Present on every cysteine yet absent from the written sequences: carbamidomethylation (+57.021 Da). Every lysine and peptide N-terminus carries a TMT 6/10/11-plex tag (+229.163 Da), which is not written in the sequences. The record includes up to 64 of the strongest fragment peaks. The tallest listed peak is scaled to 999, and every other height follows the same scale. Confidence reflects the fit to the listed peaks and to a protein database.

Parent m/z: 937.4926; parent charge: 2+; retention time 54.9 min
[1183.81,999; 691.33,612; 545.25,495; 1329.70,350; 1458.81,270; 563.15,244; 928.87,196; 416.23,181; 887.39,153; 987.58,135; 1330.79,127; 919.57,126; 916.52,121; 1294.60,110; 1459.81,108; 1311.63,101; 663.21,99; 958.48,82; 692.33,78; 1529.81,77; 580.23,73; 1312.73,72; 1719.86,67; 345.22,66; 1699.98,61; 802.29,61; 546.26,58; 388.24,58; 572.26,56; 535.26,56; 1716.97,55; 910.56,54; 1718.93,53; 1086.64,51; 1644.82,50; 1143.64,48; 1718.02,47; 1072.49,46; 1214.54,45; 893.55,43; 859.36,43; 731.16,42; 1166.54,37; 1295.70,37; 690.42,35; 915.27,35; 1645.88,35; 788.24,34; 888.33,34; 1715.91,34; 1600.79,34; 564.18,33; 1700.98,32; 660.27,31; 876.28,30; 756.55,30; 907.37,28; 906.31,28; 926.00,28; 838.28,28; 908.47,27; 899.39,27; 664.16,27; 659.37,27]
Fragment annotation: [(345.22, "y3"), (545.25, "y5"), (660.27, "y6"), (802.29, "y8"), (916.52, "y9"), (987.58, "y10"), (1086.64, "y11"), (1183.81, "y12"), (1311.63, "y13"), (1458.81, "y14"), (416.23, "b1"), (563.15, "b2"), (691.33, "b3"), (788.24, "b4"), (887.39, "b5"), (958.48, "b6"), (1072.49, "b7"), (1143.64, "b8"), (1214.54, "b9"), (1329.70, "b10"), (1529.81, "b12"), (1600.79, "b13"), (1699.98, "b14"), (899.39, "y9-17"), (1166.54, "y12-17"), (1294.60, "y13-17"), (388.24, "a1"), (535.26, "a2"), (663.21, "a3"), (859.36, "a5"), (546.26, "y5+i"), (564.18, "b2+i"), (692.33, "b3+i"), (888.33, "b5+i"), (1295.70, "y13-17+i"), (1330.79, "b10+i"), (1459.81, "y14+i"), (1700.98, "b14+i")]
Putative peptide: WFQPVANAADAEAVR
Reliability: firm
Modifications: only the fixed ones
Chemical formula: C82[13C]4H129N22[15N]O24
Explained intensity: 80%
Bonds covered: 13 of 14
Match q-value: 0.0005
Protein: Insulin receptor substrate 4 (IRS4, O14654)
Protein's organism: Homo sapiens

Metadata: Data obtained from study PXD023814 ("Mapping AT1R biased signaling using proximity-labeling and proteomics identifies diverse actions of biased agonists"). The sample material stems from Homo sapiens. Recorded for this sample: material: cells (streptavidin-enriched proximity-labeled proteins); genotype: doxycycline-inducible AT1R-APEX overexpression; extract: biotin-streptavidin enrichment; method: TMT multiplexed labeling, Orbitrap. For digestion, trypsin was used. The spectra were recorded with CID fragmentation. The fragment scans are low resolution (about ±0.5 m/z).